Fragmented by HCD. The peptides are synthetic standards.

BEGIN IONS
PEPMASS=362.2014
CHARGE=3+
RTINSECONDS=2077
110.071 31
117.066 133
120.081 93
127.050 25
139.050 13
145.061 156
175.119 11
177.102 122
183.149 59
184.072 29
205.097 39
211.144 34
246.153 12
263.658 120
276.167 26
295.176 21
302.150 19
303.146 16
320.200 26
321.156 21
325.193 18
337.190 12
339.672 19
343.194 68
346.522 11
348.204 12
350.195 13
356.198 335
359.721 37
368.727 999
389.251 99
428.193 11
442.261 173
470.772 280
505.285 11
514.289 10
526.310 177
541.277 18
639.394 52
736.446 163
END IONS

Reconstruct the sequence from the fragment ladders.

The precursor at m/z 362.2014, charge 3+, has a neutral mass of 1083.582 Da.

For the y series, read from the C-terminus and start from water plus a proton (19.018):
y1 175.119: +156.101 = R
y2 276.167: +101.048 = T
y3 389.251: +113.084 = L/I
y4 526.310: +137.059 = H
y5 639.394: +113.084 = L/I
y6 736.446: +97.052 = P
Last y -> MH+ (whole peptide): 348.14 = a stretch that the mass alone does not identify

That gives (348.14 Da)PLHLTR; these steps do not settle the rest. Read L as L or I.

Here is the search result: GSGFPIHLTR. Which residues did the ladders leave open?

GSGF accounts for the 348.14 gap (calc. 348.143).
The peptide's calculated mass is 1083.583 Da.

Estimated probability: 99%
Marked peaks: 110.071 immonium H; 117.066 a2; 120.081 immonium F; 127.050 b2-H2O; 145.061 b2; 175.119 y1; 177.102 int(GF-CO); 183.149 int(PI-CO); 184.072 b3-H2O; 205.097 int(GF); 211.144 int(PI); 263.658 y4++; 276.167 y2; 295.176 y7+++; 302.150 int(GFP); 320.200 y5++; 339.672 b7-H2O++; 343.194 y9+++; 348.204 int(PIH); 356.198 parent-H2O+++; 359.721 y6-H2O++; 368.727 y6++; 389.251 y3; 428.193 b5-H2O; 442.261 y7++; 470.772 y8++; 505.285 y9-H2O++; 514.289 y9++; 526.310 y4; 541.277 b6-H2O; 639.394 y5; 736.446 y6